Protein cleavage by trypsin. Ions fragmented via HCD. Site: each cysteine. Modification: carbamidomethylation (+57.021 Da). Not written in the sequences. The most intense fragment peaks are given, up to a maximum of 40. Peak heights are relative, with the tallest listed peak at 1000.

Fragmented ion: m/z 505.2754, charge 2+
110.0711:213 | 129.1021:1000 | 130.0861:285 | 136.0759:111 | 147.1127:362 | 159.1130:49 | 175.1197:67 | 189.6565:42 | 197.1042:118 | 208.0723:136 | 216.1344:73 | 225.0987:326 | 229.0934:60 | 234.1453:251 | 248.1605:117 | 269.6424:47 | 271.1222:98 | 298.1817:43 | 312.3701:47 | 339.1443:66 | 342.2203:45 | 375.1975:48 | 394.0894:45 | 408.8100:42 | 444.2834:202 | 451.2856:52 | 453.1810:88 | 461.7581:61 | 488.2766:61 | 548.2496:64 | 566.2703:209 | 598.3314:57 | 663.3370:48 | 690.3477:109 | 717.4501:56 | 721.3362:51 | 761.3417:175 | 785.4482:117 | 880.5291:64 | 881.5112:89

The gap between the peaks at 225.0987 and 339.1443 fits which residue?
gap=114.0456; residue=asparagine (N); residue mass=114.0429

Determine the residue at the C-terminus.
K, lysine.

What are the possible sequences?
SHNNLPISK (confident, 99%)

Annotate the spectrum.
147.11 (y1), 234.15 (y2), 444.28 (y4), 785.45 (y7), 461.76 (y8^2), 225.10 (b2), 339.14 (b3), 453.18 (b4), 566.27 (b5), 129.10 (y1-18), 130.09 (y1-17), 216.13 (y2-18), 548.25 (b5-18), 197.10 (a2), 229.09 (int. NN), 110.07 (H immonium)

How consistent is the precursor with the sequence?
Theoretical m/z = 505.2749, thus error = +1.0 ppm.

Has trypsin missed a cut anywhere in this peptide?
No site was missed.

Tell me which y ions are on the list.
y1, y2, y4, y7 and y8.

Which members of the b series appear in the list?
b2, b3, b4 and b5.